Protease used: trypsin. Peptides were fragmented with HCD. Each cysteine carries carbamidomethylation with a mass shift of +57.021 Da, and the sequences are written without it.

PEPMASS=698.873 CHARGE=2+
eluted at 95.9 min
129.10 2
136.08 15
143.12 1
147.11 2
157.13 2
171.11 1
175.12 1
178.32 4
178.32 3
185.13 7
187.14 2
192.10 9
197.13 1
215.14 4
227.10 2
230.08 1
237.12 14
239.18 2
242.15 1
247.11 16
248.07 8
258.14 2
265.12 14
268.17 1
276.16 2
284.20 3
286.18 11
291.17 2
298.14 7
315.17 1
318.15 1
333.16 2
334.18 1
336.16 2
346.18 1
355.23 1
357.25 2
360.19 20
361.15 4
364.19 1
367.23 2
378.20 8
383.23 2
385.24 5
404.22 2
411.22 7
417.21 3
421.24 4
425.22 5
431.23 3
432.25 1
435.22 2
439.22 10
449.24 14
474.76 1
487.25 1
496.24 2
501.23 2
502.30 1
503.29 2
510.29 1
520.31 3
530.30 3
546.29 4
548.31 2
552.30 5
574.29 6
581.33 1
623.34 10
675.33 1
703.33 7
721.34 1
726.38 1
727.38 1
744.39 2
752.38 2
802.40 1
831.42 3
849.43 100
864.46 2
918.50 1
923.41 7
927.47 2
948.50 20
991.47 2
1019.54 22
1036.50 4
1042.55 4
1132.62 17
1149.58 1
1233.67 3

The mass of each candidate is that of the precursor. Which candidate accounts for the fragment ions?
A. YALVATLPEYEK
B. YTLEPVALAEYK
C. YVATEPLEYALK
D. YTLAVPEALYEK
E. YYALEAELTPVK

Answer: D
For the b and y ions, the match counts are 4 for A, 8 for B, 5 for C, 17 for D and 2 for E.

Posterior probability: 99%
Peak assignments: 147.11 is y1, 276.16 is y2, 439.22 is y3, 552.30 is y4, 623.34 is y5, 752.38 is y6, 849.43 is y7, 425.22 is y7²⁺, 948.50 is y8, 474.76 is y8²⁺, 1019.54 is y9, 1132.62 is y10, 1233.67 is y11, 265.12 is b2, 378.20 is b3, 449.24 is b4, 548.31 is b5, 129.10 is y1-H2O, 258.14 is y2-H2O, 831.42 is y7-H2O, 247.11 is b2-H2O, 360.19 is b3-H2O, 431.23 is b4-H2O, 530.30 is b5-H2O, 237.12 is a2, 421.24 is a4, 520.31 is a5, 143.12 is internal AV-CO, 157.13 is internal LA-CO, 171.11 is internal AV, 185.13 is internal LA, 187.14 is internal TL-CO, 197.13 is internal VP, 215.14 is internal TL, 227.10 is internal PE, 268.17 is internal AVP, 284.20 is internal LAV, 286.18 is internal TLA, 298.14 is internal PEA, 385.24 is internal TLAV, 411.22 is internal PEAL, 574.29 is internal PEALY, 703.33 is internal PEALYE, 136.08 is immonium Y